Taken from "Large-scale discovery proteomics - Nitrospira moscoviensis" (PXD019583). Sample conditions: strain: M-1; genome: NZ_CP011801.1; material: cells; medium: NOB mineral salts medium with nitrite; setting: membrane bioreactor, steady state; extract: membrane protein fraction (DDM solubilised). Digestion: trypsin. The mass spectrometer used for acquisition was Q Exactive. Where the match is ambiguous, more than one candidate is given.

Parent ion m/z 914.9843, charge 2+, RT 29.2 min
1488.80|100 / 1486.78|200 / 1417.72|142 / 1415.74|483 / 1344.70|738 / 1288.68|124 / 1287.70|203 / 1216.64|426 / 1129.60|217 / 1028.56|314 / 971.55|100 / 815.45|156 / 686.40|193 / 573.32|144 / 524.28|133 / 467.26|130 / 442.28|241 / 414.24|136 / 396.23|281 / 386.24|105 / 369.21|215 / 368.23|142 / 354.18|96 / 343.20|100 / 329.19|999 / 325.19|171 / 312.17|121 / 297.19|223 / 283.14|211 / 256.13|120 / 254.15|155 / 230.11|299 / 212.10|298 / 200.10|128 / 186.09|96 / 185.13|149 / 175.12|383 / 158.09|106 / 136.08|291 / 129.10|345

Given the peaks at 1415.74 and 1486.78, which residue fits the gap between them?
The gap is 71.04, which matches alanine (A), residue mass 71.04.

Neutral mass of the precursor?
1827.954 Da [(m/z − 1.00728) × 2].

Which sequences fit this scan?
AGTLAAGASTGGVELMLPGR
Confidence in the match: almost certain
Not ruled out: none

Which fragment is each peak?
[(158.09, "y(1)-NH3"), (175.12, "y(1)"), (185.13, "internal LA"), (200.10, "internal AAG"), (212.10, "b(3)-H2O"), (230.11, "b(3)"), (312.17, "y(3)-NH3"), (325.19, "b(4)-H2O"), (329.19, "y(3)"), (343.20, "b(4)"), (386.24, "a(5)"), (396.23, "b(5)-H2O"), (414.24, "b(5)"), (442.28, "y(4)"), (467.26, "b(6)-H2O"), (524.28, "b(7)-H2O"), (573.32, "y(5)"), (686.40, "y(6)"), (815.45, "y(7)"), (971.55, "y(9)"), (1028.56, "y(10)"), (1129.60, "y(11)"), (1216.64, "y(12)"), (1287.70, "y(13)"), (1344.70, "y(14)"), (1415.74, "y(15)"), (1486.78, "y(16)")]

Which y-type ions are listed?
y1, y3, y4, y5, y6, y7, y9, y10, y11, y12, y13, y14, y15 and y16.

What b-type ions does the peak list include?
b3, b4 and b5.

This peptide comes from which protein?
Isoaspartyl peptidase (iaaA, A0A0K2GJH6), residues 169 to 188.

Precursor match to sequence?
By calculation the m/z is 914.9829, which means an error of +1.5 ppm.